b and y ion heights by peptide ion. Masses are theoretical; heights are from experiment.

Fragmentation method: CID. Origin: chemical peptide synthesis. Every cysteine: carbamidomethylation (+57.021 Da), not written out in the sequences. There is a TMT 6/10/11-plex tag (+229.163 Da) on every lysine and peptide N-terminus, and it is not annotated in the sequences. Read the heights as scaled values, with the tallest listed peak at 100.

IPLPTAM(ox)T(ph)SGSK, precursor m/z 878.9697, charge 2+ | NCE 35
343.254 100 b1
376.276 17 y1
440.307 6 b2
463.308 7 y2
503.728 1 y7++
520.329 16 y3
553.391 68 b3
554.251 14 y8++
602.778 26 y9++
607.361 73 y4
650.444 8 b4
659.320 15 y10++
707.846 55 y11++
751.492 15 b5
788.375 28 y5
822.529 21 b6
935.411 5 y6
969.564 5 b7
1006.448 8 y7
1107.495 7 y8
1204.548 35 y9
1317.632 22 y10
1381.664 3 b11
1414.685 96 y11

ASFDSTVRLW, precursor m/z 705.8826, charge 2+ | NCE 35
301.207 8 b1
318.181 3 y2
388.239 6 b2
474.282 6 y3
535.308 4 b3
547.296 59 b8++
573.351 5 y4
603.838 41 b9++
650.335 100 b4
674.398 14 y5
737.367 5 b5
761.430 91 y6
838.414 12 b6
876.457 6 y7
937.483 8 b7
1023.526 5 y8
1093.584 2 b8
1110.558 13 y9
1206.668 1 b9

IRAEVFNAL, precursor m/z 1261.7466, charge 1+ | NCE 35
499.355 34 b2
570.393 17 b3
699.435 100 b4
763.398 1 y7
798.503 24 b5
919.500 25 y8
945.572 32 b6
1059.615 94 b7
1130.652 92 b8

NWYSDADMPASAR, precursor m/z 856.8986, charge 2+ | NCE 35
316.663 2 y6++
333.188 1 y3
344.213 9 b1
404.225 1 y4
501.278 7 y5
530.292 10 b2
632.318 100 y6
685.296 1 y12++
693.356 8 b3
747.345 3 y7
780.388 4 b4
818.383 33 y8
895.415 40 b5
933.409 5 y9
966.452 4 b6
1020.441 8 y10
1081.479 74 b7
1183.505 7 y11
1212.519 13 b8
1369.584 8 y12
1380.609 2 b10
1467.641 1 b11
1538.678 3 b12

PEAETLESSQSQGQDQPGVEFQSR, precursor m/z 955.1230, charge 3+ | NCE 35
383.198 2 y6++
390.210 3 y3
456.266 6 b2
460.235 2 y8++
524.265 2 y9++
527.303 2 b3
537.278 17 y4
645.807 4 y11++
656.345 7 b4
666.321 42 y5
674.318 6 y12++
738.347 4 y13++
757.393 7 b5
765.389 4 y6
781.863 6 y14++
822.410 5 y7
845.893 2 y15++
870.477 24 b6
889.409 4 y16++
919.463 100 y8
932.925 17 y17++
999.520 35 b7
1047.522 9 y9
1086.552 12 b8
1104.512 1 y20++
1162.549 10 y10
1173.584 6 b9
1290.607 3 y11
1301.642 17 b10
1347.629 7 y12
1388.674 5 b11
1516.733 8 b12
1573.754 1 b13
1701.813 1 b14
1816.840 2 b15
1944.898 5 b16

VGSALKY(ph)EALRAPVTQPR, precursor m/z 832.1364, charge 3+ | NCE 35
272.172 13 y2
329.239 16 b1
384.722 1 y7++
386.260 8 b2
400.230 8 y3
462.772 22 y8++
473.292 11 b3
501.278 15 y4
507.839 8 b6++
519.314 18 y9++
544.329 12 b4
554.833 79 y10++
600.346 7 y5
619.354 14 y11++
629.354 5 b7++
657.413 13 b5
693.875 17 b8++
697.399 74 y6
729.394 21 b9++
740.869 6 y12++
768.436 78 y7
785.936 100 b10++
863.987 66 b11++
899.505 51 b12++
919.498 17 y13++
924.537 4 y8
948.031 3 b13++
976.040 11 y14++
997.566 25 b14++
1011.559 15 y15++
1014.671 7 b6
1037.621 5 y9
1048.089 9 b15++
1055.075 22 y16++
1083.585 81 y17++
1108.659 9 y10
1112.119 51 b16++
1160.645 38 b17++
1237.701 2 y11
1257.701 2 b7
1386.743 19 b8
1457.781 3 b9
1480.731 1 y12
1570.865 4 b10

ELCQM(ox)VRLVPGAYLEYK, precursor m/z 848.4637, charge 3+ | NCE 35
376.276 50 y1
539.339 50 y2
585.324 25 y8++
632.328 25 b3
668.382 25 y3
687.875 50 b9++
760.386 25 b4
781.466 25 y4
818.985 25 y12++
881.963 25 b13++
1003.026 50 b15++
1162.591 100 b7
1169.640 75 y8

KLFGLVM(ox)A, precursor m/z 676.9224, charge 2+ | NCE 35
237.090 3 y2
336.159 4 y3
449.243 5 y4
452.805 7 b4++
509.347 43 b5++
558.881 100 b6++
587.428 8 b1
632.399 32 b7++
653.333 2 y6
700.512 4 b2
766.417 2 y7
847.581 6 b3
904.602 3 b4
1017.686 10 b5
1116.755 12 b6

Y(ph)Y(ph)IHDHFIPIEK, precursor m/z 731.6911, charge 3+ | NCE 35
376.276 14 y1
414.773 1 y5++
473.200 5 b1
483.690 1 b4++
488.307 2 y6++
505.318 8 y2
541.203 5 b5++
556.837 7 y7++
609.733 38 b6++
614.350 2 y8++
618.402 6 y3
682.880 37 y9++
715.455 100 y4
716.230 46 b2
739.809 11 b8++
788.335 2 b9++
828.539 15 y5
829.314 9 b3
844.877 2 b10++
860.937 1 y11++
909.399 3 b11++
966.372 6 b4
975.608 7 y6
1081.399 13 b5

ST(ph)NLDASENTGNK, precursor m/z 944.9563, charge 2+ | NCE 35
317.202 2 b1
376.276 14 y1
489.756 1 y7++
490.319 5 y2
498.216 14 b2
547.340 13 y3
582.788 1 y9++
612.259 7 b3
639.330 2 y10++
648.388 13 y4
725.343 21 b4
762.431 31 y5
786.859 2 y12++
840.370 70 b5
891.473 20 y6
911.407 22 b6
978.505 22 y7
998.439 1 b7
1049.542 100 y8
1127.482 7 b8
1164.569 30 y9
1241.525 5 b9
1277.653 14 y10
1391.696 71 y11
1399.594 1 b11
1513.637 5 b12
1572.710 1 y12

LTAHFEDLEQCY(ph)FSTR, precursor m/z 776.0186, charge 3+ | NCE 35
276.167 3 y2
326.703 19 b4++
343.254 3 b1
363.199 5 y3
377.152 2 y5++
400.237 11 b5++
444.302 4 b2
457.167 2 y6++
464.758 16 b6++
510.267 10 y4
515.339 17 b3
521.197 2 y7++
522.272 100 b7++
578.814 18 b8++
585.718 1 y8++
642.260 4 y9++
643.335 35 b9++
652.398 29 b4
699.773 4 y10++
707.364 30 b10++
753.297 19 y5
764.295 14 y11++
787.380 4 b11++
799.466 5 b5
837.829 3 y12++
906.358 3 y13++
908.894 10 b12++
913.327 24 y6
928.509 4 b6
982.429 8 b13++
1025.945 7 b14++
1041.386 2 y7
1043.536 6 b7
1076.468 3 b15++
1156.620 4 b8
1170.429 7 y8
1283.513 8 y9
1285.663 8 b9
1398.540 7 y10
1413.721 1 b10

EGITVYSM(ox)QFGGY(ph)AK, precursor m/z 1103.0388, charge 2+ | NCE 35
359.213 19 b1
376.276 35 y1
416.234 19 b2
447.313 23 y2
529.318 56 b3
613.778 7 y8++
630.366 61 b4
657.294 3 y9++
690.343 9 y3
729.434 100 b5
738.825 1 y10++
747.364 22 y4
788.359 2 y11++
804.385 83 y5
892.498 93 b6
895.425 2 y13++
923.936 2 y14++
951.454 58 y6
979.530 42 b7
1079.512 8 y7
1126.565 17 b8
1226.548 16 y8
1254.624 29 b9
1313.580 53 y9
1401.692 41 b10
1458.714 28 b11
1476.643 66 y10
1515.735 9 b12
1575.712 15 y11
1676.759 30 y12
1758.765 10 b13
1789.843 3 y13
1829.802 18 b14
1846.865 14 y14

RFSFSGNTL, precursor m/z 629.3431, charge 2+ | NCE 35
233.150 10 y2
384.224 6 b4++
386.271 15 b1
404.214 1 y4
427.740 9 b5++
456.250 18 b6++
491.246 6 y5
513.272 87 b7++
533.340 27 b2
563.796 100 b8++
638.314 1 y6
725.346 3 y7
767.440 14 b4
854.472 10 b5
872.415 3 y8
911.494 17 b6
1025.537 36 b7
1126.584 4 b8